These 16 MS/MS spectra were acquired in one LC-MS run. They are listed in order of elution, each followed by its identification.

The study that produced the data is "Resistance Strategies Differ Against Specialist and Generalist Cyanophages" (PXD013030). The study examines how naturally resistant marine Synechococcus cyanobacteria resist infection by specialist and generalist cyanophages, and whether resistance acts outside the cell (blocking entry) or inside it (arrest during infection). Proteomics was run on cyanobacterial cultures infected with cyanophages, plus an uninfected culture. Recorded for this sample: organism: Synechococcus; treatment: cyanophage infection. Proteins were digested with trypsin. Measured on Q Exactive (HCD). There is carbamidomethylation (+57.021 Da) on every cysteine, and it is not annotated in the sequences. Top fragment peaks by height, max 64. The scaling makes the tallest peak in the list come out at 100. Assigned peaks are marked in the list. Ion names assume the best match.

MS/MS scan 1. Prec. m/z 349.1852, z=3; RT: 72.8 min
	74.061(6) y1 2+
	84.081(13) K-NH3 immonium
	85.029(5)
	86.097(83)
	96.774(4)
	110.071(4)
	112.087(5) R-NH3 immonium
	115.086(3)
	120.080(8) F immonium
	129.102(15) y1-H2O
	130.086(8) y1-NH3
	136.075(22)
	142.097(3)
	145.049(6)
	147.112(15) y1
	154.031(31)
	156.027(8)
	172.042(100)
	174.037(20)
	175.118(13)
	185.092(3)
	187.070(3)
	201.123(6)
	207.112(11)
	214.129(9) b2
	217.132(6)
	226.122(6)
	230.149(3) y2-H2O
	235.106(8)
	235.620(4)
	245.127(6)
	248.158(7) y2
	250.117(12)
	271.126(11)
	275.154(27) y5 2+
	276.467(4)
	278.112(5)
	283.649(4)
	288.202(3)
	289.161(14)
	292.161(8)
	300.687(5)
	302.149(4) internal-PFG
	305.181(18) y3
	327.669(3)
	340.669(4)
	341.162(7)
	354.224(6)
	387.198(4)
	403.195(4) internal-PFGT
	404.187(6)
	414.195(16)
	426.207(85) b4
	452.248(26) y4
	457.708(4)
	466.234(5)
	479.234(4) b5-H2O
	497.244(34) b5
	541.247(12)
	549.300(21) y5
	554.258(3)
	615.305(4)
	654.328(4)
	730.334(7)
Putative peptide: RGPDAPFGTK (0.99)
Matched intensity: 38% | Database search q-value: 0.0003 | Neutral mass: 1044.534 Da

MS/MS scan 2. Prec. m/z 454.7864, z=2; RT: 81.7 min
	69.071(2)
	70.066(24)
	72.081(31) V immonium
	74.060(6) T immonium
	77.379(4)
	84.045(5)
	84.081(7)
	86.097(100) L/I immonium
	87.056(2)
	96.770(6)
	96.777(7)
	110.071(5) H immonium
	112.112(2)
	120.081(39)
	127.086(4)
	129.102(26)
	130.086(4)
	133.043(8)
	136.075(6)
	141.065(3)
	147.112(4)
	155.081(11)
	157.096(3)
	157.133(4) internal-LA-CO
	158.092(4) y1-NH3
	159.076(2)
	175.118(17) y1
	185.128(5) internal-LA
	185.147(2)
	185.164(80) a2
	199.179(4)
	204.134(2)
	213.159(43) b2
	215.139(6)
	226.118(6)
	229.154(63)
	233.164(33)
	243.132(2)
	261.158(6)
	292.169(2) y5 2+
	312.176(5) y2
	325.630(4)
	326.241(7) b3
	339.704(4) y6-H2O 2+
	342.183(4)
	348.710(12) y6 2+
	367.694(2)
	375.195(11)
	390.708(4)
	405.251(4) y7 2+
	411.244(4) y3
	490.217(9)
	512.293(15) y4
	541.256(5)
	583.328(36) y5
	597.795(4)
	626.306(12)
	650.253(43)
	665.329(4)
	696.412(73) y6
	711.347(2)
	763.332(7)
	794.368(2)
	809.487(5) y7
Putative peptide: VILATVHR (0.85); or VLLATVHR (0.10)
The sequence fits with Ile and with Leu.
Matched intensity: 53% | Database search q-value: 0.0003 | Neutral mass: 907.558 Da

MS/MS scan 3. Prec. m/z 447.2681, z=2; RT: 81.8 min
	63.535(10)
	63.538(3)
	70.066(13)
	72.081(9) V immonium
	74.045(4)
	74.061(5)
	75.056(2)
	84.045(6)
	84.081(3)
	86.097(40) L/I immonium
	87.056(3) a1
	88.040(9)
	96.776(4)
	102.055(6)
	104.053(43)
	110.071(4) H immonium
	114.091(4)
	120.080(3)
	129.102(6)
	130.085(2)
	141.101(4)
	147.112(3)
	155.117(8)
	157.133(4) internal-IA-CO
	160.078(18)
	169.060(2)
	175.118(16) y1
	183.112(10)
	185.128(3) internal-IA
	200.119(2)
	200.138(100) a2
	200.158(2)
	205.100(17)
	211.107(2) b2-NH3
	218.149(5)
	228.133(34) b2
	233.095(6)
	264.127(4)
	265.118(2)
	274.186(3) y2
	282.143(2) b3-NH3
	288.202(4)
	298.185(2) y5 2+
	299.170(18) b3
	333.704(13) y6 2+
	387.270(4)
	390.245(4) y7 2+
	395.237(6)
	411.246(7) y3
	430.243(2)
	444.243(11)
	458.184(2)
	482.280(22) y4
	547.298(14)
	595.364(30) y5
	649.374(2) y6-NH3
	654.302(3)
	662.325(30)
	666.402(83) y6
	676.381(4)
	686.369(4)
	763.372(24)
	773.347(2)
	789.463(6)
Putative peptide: NIALAHVR (0.99)
Matched intensity: 56% | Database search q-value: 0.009 | Neutral mass: 892.522 Da

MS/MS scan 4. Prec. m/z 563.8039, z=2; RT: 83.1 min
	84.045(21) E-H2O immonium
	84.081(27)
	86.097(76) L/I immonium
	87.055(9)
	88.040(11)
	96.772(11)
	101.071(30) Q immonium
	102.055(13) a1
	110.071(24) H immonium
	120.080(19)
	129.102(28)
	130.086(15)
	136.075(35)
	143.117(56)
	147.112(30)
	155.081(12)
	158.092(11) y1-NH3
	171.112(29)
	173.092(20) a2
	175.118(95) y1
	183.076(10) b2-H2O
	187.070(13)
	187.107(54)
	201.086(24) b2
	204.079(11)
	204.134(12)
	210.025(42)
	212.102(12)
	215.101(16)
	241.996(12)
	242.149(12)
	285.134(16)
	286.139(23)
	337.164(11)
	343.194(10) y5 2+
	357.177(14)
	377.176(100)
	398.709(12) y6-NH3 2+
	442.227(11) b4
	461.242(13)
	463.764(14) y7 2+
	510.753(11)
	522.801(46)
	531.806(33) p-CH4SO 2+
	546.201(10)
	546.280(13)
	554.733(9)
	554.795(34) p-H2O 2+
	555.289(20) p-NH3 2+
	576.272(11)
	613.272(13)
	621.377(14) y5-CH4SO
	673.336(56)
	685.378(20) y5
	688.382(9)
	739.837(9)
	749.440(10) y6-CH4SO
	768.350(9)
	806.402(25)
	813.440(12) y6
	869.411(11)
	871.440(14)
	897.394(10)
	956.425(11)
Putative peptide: EALQHM[+15.9949]IIR (0.98)
Matched intensity: 36% | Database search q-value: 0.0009 | Neutral mass: 1125.593 Da

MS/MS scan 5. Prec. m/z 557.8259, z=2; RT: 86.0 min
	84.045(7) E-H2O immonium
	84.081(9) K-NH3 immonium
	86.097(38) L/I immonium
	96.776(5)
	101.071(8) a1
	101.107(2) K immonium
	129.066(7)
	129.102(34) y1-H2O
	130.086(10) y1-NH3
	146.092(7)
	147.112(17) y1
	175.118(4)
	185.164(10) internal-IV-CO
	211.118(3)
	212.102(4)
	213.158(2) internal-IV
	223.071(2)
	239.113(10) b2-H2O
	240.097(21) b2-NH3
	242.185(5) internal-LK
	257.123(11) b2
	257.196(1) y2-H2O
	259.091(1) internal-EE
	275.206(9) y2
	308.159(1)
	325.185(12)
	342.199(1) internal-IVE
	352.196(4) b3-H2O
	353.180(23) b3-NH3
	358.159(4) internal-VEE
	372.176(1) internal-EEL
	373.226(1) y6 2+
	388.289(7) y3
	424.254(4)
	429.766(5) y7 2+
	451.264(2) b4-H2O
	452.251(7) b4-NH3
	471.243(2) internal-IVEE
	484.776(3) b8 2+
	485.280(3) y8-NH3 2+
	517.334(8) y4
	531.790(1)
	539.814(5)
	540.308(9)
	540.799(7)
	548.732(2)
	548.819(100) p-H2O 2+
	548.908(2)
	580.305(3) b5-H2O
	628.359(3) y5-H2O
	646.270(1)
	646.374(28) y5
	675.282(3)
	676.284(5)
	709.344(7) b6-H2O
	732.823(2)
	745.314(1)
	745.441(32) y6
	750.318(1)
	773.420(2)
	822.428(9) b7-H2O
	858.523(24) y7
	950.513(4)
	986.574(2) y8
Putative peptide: QQIVEELKK (0.99)
Matched intensity: 83% | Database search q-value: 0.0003 | Neutral mass: 1113.637 Da

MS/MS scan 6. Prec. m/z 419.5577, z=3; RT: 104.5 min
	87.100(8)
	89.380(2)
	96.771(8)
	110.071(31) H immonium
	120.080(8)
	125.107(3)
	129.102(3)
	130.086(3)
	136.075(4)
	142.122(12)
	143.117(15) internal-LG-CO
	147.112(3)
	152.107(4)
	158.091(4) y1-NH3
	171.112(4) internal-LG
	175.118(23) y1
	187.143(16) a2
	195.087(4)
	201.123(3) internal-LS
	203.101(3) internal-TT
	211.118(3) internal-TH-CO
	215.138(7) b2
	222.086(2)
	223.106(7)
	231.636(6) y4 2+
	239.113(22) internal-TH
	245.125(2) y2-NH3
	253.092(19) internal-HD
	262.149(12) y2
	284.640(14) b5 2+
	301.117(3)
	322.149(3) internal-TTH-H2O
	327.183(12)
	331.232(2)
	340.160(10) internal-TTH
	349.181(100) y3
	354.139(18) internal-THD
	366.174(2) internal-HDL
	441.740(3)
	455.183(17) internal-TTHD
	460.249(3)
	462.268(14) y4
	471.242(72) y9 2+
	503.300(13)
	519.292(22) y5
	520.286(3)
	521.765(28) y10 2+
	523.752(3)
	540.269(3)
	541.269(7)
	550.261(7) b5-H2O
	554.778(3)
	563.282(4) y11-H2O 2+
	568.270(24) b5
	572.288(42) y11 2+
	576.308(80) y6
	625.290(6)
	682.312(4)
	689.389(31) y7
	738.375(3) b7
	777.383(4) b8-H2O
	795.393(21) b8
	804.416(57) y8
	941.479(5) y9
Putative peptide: LTTHDLGGLSSR (0.99)
Matched intensity: 85% | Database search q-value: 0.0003 | Neutral mass: 1255.651 Da

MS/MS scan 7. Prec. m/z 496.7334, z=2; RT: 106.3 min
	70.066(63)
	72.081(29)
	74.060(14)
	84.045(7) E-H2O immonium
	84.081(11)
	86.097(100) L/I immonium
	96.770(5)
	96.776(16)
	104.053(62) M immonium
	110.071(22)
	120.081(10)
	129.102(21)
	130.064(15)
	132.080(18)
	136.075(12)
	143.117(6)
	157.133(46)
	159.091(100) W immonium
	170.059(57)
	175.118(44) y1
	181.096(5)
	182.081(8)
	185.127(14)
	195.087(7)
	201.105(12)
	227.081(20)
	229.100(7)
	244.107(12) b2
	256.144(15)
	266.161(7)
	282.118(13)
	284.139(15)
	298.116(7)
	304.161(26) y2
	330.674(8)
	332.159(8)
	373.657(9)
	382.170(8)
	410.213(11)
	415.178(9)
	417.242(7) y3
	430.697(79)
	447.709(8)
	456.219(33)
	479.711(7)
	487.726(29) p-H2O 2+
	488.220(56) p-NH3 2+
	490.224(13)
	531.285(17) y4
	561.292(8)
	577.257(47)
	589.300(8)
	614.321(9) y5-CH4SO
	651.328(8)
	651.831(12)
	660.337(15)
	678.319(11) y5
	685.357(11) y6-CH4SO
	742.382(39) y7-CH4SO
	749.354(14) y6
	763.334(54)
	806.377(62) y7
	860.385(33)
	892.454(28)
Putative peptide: WGAM[+15.9949]NLER (0.99)
Matched intensity: 41% | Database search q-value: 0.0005 | Neutral mass: 991.452 Da

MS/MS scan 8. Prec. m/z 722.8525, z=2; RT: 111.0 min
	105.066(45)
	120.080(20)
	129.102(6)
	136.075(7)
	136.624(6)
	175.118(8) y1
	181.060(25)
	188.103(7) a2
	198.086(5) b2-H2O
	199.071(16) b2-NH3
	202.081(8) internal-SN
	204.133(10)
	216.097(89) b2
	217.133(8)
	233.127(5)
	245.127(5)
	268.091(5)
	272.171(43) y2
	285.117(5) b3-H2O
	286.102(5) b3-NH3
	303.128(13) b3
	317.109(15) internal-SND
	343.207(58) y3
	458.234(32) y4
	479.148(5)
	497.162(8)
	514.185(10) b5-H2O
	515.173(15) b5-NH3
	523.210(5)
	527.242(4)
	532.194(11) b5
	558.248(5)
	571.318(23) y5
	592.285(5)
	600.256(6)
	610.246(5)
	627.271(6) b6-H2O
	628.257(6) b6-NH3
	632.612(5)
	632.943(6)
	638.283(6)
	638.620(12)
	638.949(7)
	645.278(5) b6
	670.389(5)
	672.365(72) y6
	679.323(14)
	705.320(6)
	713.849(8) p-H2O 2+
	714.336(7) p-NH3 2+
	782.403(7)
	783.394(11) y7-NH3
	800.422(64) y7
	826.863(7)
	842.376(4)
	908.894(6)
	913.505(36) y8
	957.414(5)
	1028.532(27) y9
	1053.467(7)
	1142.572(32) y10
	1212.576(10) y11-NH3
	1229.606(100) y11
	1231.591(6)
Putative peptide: SQSNDLQTLDAPR (0.99)
Matched intensity: 72% | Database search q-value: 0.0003 | Neutral mass: 1443.690 Da

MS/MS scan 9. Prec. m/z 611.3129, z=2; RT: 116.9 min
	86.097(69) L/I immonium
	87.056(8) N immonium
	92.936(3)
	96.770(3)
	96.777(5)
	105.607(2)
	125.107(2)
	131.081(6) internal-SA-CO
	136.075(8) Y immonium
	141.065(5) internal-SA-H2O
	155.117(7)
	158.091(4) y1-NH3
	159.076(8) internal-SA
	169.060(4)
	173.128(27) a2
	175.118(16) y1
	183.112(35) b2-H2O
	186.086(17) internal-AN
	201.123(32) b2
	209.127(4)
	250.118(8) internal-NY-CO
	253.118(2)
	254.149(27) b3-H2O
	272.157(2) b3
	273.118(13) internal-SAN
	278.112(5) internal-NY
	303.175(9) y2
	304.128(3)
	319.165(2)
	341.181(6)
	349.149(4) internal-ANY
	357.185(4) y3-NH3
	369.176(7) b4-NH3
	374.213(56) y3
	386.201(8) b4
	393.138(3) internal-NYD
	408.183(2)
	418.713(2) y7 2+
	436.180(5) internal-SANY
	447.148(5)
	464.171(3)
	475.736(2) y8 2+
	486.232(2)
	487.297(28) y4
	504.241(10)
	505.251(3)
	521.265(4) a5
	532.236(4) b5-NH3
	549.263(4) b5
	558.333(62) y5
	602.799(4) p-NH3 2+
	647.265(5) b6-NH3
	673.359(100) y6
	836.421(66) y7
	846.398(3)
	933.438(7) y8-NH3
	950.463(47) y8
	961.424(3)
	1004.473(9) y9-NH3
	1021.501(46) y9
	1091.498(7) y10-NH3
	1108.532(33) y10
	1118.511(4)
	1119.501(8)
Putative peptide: LSANYDAIAQR (0.99)
Matched intensity: 91% | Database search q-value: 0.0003 | Neutral mass: 1220.611 Da

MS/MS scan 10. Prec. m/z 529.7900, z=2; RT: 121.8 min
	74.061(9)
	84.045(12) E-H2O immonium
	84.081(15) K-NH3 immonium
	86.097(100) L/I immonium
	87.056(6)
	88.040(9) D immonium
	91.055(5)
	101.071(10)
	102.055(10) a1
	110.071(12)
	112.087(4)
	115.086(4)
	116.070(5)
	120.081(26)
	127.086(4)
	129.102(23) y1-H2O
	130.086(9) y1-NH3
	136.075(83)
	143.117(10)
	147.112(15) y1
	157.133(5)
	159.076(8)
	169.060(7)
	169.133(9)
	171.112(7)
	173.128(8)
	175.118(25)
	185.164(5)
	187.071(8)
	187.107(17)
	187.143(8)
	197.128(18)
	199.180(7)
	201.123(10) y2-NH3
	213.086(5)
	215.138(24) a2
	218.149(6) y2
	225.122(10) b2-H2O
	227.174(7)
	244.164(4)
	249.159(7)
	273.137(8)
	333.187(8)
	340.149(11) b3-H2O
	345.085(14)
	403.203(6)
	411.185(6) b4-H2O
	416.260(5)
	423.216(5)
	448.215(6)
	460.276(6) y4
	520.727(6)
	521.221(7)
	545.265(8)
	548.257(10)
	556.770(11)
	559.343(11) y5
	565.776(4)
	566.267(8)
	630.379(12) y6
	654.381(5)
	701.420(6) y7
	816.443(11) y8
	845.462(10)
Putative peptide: ELDAAVEIAK (0.99)
Matched intensity: 40% | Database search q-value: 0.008 | Neutral mass: 1057.565 Da

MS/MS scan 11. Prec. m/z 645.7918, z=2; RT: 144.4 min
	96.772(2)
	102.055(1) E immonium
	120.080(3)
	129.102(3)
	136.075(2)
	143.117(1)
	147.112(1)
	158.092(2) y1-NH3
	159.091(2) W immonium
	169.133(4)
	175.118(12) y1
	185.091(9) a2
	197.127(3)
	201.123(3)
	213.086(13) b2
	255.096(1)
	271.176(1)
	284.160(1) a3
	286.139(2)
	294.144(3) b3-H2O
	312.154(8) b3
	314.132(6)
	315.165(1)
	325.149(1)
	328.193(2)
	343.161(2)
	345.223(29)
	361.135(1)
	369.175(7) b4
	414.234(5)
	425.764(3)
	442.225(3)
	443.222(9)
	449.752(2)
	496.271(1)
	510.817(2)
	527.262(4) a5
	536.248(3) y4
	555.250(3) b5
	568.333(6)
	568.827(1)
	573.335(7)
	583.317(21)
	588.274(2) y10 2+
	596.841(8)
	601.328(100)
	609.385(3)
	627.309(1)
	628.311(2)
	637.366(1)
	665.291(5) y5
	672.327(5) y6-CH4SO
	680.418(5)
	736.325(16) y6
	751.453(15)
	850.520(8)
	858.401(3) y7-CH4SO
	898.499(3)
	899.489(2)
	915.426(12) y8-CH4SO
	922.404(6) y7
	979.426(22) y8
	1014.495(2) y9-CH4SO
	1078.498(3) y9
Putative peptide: DPVGWAEVM[+15.9949]DR (0.99)
Matched intensity: 34% | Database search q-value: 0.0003 | Neutral mass: 1289.569 Da

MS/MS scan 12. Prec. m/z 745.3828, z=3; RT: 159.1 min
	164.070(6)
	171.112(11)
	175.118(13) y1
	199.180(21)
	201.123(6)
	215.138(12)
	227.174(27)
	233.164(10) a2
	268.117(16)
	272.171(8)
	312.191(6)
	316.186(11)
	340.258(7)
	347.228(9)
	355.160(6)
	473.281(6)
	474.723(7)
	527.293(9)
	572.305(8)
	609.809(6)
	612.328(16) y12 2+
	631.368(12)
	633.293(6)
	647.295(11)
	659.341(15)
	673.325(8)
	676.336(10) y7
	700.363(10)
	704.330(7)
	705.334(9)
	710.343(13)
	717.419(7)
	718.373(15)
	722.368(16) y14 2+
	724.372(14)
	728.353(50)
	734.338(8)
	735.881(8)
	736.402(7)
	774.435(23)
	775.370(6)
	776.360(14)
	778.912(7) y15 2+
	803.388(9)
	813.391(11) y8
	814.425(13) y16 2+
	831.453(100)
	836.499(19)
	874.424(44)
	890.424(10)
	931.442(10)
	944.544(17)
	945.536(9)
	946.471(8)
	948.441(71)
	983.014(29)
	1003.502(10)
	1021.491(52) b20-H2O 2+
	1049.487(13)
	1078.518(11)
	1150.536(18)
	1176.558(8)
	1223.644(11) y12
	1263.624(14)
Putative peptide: FLM[+15.9949]QAAIGYPLTVHGTGGQTR (0.90)
Matched intensity: 16% | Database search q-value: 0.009 | Neutral mass: 2233.127 Da
Probable second peptide in the scan: TPLTEAVAAADSQGR, 2+, precursor 743.87. Ions: b3 312.191, y6 633.293, y7 704.330, y8 775.370

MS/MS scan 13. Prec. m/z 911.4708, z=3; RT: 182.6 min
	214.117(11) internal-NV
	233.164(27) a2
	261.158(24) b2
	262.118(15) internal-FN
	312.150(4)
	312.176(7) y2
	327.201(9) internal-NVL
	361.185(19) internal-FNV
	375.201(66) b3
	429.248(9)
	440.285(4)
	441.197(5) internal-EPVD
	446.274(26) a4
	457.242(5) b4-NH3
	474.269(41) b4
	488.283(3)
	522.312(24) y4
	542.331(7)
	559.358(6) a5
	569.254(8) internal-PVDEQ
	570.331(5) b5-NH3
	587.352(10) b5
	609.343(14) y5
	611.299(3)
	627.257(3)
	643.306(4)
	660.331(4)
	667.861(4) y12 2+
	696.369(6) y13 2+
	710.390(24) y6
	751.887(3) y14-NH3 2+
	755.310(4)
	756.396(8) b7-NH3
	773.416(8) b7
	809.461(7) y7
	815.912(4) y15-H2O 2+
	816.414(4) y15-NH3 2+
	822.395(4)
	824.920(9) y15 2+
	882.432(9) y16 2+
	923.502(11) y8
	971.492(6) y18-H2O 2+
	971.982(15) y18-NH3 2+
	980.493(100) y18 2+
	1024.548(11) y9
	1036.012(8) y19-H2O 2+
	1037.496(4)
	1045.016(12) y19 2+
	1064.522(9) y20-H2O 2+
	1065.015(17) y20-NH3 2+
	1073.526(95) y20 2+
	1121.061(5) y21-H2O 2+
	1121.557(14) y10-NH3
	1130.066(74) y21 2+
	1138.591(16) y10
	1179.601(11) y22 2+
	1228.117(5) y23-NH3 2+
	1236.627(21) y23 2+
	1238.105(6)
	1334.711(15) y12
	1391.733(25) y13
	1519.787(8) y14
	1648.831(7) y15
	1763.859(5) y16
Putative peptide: IFNVLGEPVDEQGPVNTNVTSPIHR (0.99)
Matched intensity: 94% | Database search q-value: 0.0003 | Neutral mass: 2731.391 Da

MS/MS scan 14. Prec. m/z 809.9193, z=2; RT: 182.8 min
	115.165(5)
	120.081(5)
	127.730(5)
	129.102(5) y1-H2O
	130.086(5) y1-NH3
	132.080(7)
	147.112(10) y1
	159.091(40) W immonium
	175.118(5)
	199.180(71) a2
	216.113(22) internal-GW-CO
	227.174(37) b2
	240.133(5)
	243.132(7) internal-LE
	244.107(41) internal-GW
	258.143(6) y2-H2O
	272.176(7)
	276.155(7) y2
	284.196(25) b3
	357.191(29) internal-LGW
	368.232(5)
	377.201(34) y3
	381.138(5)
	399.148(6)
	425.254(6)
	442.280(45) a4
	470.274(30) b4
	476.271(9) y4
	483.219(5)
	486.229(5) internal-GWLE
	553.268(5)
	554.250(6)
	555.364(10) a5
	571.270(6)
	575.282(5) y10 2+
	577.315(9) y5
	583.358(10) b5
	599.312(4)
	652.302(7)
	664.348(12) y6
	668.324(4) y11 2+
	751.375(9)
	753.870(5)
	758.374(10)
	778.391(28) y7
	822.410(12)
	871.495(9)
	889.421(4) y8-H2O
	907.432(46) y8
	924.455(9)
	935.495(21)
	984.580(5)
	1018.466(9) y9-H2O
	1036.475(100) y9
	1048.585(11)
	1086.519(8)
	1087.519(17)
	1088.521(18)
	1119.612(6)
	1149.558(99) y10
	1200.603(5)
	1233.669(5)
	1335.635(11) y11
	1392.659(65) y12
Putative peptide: LLGWLEENSTVTEK (0.99)
Matched intensity: 77% | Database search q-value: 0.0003 | Neutral mass: 1617.824 Da

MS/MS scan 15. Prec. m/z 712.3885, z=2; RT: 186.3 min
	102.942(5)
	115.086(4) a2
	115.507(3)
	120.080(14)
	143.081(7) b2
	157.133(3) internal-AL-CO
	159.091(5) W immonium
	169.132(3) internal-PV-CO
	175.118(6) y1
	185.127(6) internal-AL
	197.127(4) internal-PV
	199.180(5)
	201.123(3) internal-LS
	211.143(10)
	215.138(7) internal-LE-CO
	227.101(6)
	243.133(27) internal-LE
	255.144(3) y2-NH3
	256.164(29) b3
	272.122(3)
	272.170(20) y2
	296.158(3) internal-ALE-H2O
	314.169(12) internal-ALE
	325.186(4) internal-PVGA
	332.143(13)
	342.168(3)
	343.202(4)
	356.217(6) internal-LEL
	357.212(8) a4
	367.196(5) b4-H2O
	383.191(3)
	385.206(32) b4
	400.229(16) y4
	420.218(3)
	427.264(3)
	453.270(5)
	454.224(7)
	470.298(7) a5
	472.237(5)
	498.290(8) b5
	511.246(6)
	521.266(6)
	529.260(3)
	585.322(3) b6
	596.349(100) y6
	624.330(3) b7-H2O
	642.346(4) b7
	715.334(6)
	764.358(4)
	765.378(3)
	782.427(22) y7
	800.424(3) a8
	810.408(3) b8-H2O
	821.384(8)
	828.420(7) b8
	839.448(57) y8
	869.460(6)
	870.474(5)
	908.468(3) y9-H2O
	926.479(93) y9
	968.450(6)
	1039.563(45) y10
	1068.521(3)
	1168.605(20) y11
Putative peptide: AALELSGWPVGAPR (0.99)
Matched intensity: 80% | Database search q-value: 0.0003 | Neutral mass: 1422.762 Da

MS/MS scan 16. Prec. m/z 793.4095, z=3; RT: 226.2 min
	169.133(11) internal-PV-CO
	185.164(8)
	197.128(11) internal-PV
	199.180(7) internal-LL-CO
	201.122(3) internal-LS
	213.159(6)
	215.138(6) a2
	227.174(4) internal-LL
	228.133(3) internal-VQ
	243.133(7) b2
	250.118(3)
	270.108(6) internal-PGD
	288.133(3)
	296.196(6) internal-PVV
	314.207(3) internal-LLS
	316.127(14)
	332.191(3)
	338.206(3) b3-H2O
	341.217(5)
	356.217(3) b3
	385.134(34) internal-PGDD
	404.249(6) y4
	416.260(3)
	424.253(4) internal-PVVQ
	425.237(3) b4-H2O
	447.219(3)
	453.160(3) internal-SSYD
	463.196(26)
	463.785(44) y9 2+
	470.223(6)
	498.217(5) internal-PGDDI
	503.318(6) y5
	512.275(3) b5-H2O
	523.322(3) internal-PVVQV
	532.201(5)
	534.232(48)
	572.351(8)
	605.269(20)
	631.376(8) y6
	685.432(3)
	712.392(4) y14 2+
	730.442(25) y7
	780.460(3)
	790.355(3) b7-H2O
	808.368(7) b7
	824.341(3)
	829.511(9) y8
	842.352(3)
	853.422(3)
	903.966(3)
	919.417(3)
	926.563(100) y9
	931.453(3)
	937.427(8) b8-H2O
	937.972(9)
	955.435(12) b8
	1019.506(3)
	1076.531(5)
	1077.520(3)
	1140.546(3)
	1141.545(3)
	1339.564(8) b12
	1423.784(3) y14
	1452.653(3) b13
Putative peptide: ELLSSYDFPGDDIPVVQVSGLK (0.99)
Matched intensity: 64% | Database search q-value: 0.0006 | Neutral mass: 2377.207 Da